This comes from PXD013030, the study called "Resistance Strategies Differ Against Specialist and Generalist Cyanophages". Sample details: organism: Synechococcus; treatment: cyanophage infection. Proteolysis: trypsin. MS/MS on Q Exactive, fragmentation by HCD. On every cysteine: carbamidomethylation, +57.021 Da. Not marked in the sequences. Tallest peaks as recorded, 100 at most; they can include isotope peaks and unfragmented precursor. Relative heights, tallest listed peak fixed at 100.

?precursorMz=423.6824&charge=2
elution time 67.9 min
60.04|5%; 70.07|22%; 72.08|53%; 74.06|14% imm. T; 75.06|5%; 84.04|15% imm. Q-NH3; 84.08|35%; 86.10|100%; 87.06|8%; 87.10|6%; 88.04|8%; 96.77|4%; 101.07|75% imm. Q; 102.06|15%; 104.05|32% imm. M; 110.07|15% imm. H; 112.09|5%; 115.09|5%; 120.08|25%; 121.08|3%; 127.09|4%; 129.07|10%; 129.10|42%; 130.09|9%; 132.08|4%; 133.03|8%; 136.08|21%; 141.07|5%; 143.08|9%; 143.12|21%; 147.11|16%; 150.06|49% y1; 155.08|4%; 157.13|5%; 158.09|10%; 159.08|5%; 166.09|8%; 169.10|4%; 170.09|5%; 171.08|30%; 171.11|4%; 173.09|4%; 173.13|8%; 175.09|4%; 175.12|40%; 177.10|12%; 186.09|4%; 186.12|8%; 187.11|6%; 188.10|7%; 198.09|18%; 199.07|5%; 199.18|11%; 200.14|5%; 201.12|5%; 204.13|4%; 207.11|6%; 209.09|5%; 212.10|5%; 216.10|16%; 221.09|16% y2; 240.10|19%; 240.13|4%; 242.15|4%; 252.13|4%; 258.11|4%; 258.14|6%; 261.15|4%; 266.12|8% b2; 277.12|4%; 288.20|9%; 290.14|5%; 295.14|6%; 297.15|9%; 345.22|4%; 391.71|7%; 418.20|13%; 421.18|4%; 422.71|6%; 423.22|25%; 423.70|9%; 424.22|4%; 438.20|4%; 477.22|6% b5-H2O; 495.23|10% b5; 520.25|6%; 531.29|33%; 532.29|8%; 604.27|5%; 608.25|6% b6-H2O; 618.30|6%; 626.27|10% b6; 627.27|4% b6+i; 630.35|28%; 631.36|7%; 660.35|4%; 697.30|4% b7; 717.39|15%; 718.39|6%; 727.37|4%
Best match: HQAGTMAM (0.35)